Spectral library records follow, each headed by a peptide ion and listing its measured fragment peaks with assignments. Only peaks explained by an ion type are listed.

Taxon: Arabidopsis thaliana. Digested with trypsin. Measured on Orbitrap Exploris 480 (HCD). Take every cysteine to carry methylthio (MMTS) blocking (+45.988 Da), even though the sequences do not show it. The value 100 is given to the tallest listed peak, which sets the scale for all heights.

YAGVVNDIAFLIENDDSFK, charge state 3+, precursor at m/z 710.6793
120.0810;100 "F immonium"
129.1024;19 "y(1)-H2O+"
130.0864;5 "y(1)-NH3+"
136.0760;45 "Y immonium"
147.1133;9 "y(1)+"
185.1293;8 "internal IA"
207.1136;17 "a(2)+"
230.0783;7 "internal ND"
235.1085;12 "b(2)+"
243.1345;12 "internal IE"
292.1305;13 "b(3)+"
294.1817;9 "y(2)+"
329.1465;7 "internal VND"
343.1617;6 "internal NDI"
363.2024;14 "y(3)-H2O+"
381.2135;19 "y(3)+"
391.1997;9 "b(4)+"
414.1987;7 "internal NDIA"
462.2723;7 "a(5)+"
490.2679;8 "b(5)+"
496.2416;10 "y(4)+"
611.2686;8 "y(5)+"
719.3389;22 "b(7)+"
725.3104;40 "y(6)+"
832.4228;10 "b(8)+"
836.3437;13 "y(7)-H2O+"
854.3548;68 "y(7)+"
903.4595;22 "b(9)+"
967.4388;65 "y(8)+"
1050.5247;7 "b(10)+"
1080.5293;31 "y(9)+"
1227.5887;18 "y(10)+"
1298.6368;11 "y(11)+"
Estimated probability: 0.90